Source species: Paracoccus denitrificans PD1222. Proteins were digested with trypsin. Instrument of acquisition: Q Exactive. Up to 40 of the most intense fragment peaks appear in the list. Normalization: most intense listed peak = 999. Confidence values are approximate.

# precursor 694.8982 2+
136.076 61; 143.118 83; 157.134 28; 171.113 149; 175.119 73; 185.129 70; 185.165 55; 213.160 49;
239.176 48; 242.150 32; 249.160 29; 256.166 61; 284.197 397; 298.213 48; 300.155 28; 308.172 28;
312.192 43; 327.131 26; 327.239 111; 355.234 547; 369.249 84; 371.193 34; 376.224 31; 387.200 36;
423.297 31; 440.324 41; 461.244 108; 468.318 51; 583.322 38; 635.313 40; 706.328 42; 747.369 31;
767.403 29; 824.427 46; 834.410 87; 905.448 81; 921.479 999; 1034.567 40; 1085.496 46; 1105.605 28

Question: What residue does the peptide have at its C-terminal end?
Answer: Arginine (R).

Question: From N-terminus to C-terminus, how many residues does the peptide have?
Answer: Residue count: 14.

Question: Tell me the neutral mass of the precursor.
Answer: 1387.782 Da, i.e. (m/z − 1.00728) × 2.

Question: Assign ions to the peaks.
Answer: a2 at 143.12, internal LA-28 at 157.13, b2 at 171.11, y1 at 175.12, internal LA at 185.13, internal VL-28 at 185.17, internal VL at 213.16, b3 at 284.20, internal LAI at 298.21, a4 at 327.24, b4 at 355.23, y3 at 387.20, a5 at 440.32, y9^2 at 461.24, b5 at 468.32, y5 at 583.32, y7 at 767.40, y8 at 824.43, y9 at 921.48, y10 at 1034.57, y11 at 1105.61

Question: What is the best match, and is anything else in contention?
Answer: AVLAIPGPSPVPDR
Est. probability: 99%

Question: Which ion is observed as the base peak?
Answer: The signal at m/z 921.479 corresponds to y9, namely the last 9 residues (PGPSPVPDR), charge 1+.